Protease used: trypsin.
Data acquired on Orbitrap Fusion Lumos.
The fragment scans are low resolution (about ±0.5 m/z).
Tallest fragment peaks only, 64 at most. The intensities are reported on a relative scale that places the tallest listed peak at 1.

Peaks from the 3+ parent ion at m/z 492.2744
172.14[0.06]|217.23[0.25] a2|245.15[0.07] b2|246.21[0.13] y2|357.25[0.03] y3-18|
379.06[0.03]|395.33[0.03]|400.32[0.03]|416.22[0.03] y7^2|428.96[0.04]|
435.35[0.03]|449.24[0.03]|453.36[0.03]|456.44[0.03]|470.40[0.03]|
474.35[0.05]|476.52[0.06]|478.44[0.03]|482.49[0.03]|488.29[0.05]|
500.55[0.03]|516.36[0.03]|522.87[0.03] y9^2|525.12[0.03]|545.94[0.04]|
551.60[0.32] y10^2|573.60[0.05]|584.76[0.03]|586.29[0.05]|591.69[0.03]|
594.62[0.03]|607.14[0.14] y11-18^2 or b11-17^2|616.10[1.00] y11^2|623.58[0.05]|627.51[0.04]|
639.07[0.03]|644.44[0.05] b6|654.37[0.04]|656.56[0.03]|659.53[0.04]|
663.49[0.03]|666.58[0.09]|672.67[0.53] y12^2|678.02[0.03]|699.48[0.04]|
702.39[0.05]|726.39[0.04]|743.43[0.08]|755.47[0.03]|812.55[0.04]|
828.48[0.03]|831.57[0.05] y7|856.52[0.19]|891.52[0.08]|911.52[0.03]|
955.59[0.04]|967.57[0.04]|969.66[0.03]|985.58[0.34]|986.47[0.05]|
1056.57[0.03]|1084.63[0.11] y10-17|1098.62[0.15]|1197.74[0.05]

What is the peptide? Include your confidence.
  MLEGGRPFVLEVK - 0.99